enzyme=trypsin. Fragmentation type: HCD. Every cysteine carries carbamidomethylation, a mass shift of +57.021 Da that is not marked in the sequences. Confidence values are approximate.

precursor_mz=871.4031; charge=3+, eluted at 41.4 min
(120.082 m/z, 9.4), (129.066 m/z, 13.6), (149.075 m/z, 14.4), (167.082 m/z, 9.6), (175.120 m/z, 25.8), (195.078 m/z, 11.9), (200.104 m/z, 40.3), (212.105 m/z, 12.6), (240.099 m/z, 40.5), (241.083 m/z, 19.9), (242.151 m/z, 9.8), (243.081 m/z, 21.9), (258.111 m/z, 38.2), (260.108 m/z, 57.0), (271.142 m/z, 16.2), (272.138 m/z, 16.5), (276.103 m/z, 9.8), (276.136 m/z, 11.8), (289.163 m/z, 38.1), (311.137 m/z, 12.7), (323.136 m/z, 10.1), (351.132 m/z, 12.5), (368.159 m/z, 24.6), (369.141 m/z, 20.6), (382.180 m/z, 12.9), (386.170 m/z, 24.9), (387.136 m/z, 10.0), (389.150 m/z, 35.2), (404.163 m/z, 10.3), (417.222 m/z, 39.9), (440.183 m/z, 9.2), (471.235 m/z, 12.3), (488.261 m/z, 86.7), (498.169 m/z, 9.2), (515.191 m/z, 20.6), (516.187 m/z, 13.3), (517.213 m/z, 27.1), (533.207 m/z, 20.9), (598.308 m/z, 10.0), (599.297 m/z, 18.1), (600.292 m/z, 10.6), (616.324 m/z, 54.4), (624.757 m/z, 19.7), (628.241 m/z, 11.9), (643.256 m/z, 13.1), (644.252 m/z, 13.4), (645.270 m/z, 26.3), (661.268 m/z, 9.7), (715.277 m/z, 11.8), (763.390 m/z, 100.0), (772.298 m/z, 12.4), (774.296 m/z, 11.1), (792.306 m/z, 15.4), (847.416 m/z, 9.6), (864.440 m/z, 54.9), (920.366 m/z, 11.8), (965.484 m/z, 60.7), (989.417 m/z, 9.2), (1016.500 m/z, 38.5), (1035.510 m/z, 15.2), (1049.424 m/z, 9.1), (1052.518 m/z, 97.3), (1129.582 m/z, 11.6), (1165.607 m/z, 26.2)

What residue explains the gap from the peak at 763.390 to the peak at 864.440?
The match is threonine (T): gap 101.050, residue mass 101.048.

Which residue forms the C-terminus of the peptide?
Arginine, i.e. R.

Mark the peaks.
120.08 = Imm-F, 175.12 = y(1), 200.10 = internal QA, 240.10 = internal QE-H2O, 242.15 = internal QL, 243.08 = b(2)-NH3, 258.11 = internal QE, 260.11 = b(2), 271.14 = internal QAA, 272.14 = y(2)-NH3, 276.10 = internal QM[+15.9949], 276.14 = internal FQ, 289.16 = y(2), 368.16 = internal QEQ-H2O, 386.17 = internal QEQ, 389.15 = b(3), 404.16 = internal QQM[+15.9949], 417.22 = y(3), 471.24 = y(4)-NH3, 488.26 = y(4), 517.21 = b(4), 533.21 = internal EQQM[+15.9949], 599.30 = y(5)-NH3, 616.32 = y(5), 628.24 = b(5)-NH3, 645.27 = b(5), 763.39 = y(6), 774.30 = b(6)-H2O, 792.31 = b(6), 847.42 = y(7)-NH3, 864.44 = y(7), 920.37 = b(7), 965.48 = y(8), 1052.52 = y(9), 1165.61 = y(10)

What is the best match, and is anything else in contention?
MQEQQM[+15.9949]QEQAAQLSTTFQAQNR
Match probability: 95%

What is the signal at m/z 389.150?
m/z 389.150 is due to b(3), that is, the first 3 residues (MQE), charge 1+.